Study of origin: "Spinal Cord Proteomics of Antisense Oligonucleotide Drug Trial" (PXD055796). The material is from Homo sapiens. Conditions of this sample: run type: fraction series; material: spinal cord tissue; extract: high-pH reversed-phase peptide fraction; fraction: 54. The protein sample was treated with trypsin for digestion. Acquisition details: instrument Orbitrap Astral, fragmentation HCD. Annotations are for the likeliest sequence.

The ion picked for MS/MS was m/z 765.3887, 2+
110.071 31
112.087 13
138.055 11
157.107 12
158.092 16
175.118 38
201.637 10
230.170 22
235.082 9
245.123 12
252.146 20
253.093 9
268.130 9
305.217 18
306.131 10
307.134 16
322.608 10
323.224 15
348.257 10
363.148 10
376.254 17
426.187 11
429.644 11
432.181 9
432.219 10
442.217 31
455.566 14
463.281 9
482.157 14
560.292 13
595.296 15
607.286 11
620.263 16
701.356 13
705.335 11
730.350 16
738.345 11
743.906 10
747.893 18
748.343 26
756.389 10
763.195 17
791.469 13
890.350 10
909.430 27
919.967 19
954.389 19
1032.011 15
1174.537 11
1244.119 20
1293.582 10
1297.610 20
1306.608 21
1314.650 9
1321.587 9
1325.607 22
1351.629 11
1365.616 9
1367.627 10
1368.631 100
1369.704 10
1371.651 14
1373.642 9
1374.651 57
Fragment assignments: y1 +R at 175.12; y9 at 909.43; b1 +(tmtpro)-A at 376.25; b2 +S at 463.28; y1-18 at 157.11; y1-17 at 158.09; y2-17 at 245.12; y4-18 at 432.22; a1 at 348.26; p-18^2+ at 756.39; imm(R-17) at 112.09; intact tag at 305.22
Hits:
1) (tmtpro)-ASASPSTSSTSSR - 65%